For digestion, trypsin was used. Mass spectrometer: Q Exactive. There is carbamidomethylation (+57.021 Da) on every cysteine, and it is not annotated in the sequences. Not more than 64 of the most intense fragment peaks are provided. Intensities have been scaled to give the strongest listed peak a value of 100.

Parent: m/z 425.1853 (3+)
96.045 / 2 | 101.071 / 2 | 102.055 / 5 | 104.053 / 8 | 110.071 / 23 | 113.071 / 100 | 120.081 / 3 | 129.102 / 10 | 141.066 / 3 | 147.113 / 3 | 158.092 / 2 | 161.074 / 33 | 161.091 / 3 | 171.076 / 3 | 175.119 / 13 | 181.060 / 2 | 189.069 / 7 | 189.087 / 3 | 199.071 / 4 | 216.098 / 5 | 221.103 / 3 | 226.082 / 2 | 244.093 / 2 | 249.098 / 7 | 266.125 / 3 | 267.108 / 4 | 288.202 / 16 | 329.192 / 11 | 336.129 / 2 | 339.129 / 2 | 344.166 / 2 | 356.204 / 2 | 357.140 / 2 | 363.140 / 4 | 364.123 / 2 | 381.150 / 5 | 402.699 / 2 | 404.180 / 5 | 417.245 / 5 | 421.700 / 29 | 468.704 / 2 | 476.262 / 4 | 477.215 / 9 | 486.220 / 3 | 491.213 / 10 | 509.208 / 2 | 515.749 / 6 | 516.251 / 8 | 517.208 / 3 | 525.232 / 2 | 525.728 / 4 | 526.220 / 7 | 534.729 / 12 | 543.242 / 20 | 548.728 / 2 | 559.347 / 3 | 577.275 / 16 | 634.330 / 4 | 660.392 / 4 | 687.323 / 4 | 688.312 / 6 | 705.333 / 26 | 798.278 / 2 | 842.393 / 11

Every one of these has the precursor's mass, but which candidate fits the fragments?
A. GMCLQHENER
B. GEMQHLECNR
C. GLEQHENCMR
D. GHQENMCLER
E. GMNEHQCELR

GMNEHQCELR, option E. Ion matches (b and y): 3 for A, 1 for B, 1 for C, 3 for D and 10 for E.

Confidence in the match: near certain, 99%
Ion assignments: 101.071 imm Q, 102.055 imm E, 104.053 imm M, 110.071 imm H, 158.092 y(1)-NH3, 161.074 a(2), 175.119 y(1), 189.069 b(2), 216.098 NE-CO internal, 226.082 NE-H2O internal, 244.093 NE internal, 249.098 EH-H2O internal, 266.125 HQ internal, 267.108 EH internal, 288.202 y(2), 344.166 y(5)-H2O^2, 363.140 NEH-H2O internal, 381.150 NEH internal, 417.245 y(3), 421.700 y(6)^2, 477.215 y(7)-H2O^2, 486.220 y(7)^2, 509.208 NEHQ internal, 534.729 y(8)-NH3^2, 543.242 y(8)^2, 577.275 y(4), 687.323 y(5)-H2O, 688.312 y(5)-NH3, 705.333 y(5), 842.393 y(6)